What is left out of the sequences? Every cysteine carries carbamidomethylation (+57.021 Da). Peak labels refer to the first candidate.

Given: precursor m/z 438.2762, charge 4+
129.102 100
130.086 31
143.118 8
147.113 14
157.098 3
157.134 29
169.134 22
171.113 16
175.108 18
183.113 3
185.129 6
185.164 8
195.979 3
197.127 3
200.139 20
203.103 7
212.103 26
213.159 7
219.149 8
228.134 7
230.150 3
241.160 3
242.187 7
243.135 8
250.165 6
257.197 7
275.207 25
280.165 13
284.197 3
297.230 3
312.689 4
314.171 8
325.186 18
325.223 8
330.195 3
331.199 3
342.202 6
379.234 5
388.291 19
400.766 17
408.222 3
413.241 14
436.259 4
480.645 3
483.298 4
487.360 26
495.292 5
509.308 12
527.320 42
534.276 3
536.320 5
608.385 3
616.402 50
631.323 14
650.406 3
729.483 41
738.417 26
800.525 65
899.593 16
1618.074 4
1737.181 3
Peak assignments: 147.113 = y1 +K | 275.207 = y2 +K | 388.291 = y3 +L | 487.360 = y4 +V | 616.402 = y5 +E | 729.483 = y6 +L | 800.525 = y7 +A | 400.766 = y7^2 | 899.593 = y8 +V | 203.103 = b2 +TT | 331.199 = b3 +K | 527.320 = b5 +PV | 312.689 = b6^2 +P | 738.417 = b7 +N | 129.102 = y1-18 | 130.086 = y1-17 | 257.197 = y2-18 | 314.171 = b3-17 | 157.098 = b3-18^2 | 509.308 = b5-18 | 175.108 = a2 | 143.118 = internal VA-28 | 157.134 = internal AL-28 | 169.134 = internal PV-28 | 171.113 = internal VA | 185.129 = internal AL | 185.164 = internal IV-28 | 197.127 = internal PV | 200.139 = internal NI-28 | 212.103 = internal PN | 213.159 = internal IV | 228.134 = internal NI | 230.150 = internal TK | 242.187 = internal LK | 243.135 = internal LE | 284.197 = internal IVA | 325.186 = internal PNI | 325.223 = internal KPV | 342.202 = internal LEV | 408.222 = internal PVPN | 413.241 = internal VALE | 495.292 = internal PNIVA
Candidate peptides:
#1 TTKPVPNIVALEVLKK	0.99
Formula: C81H144N20O22
Theoretical neutral mass: 1749.0764 Da
Matched intensity: 89%
Backbone bonds with an ion: 13 of 15
Protein: Ferritin, Dps family protein (dps3, A0A060HM71)
Residues: 9-24
Species: Nitrososphaera viennensis

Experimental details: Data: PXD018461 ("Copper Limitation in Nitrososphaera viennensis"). Sampled organism(s): Nitrososphaera viennensis EN76. Sample conditions: strain: EN76; material: cells; treatment: copper limitation (TETA chelator); time: 13 days; extract: TRIzol protein extract. Cleaved with trypsin. Instrument of acquisition: Q Exactive Plus. These are deconvoluted peaks, so an ion of higher charge, the precursor included, can appear at its 1+ m/z.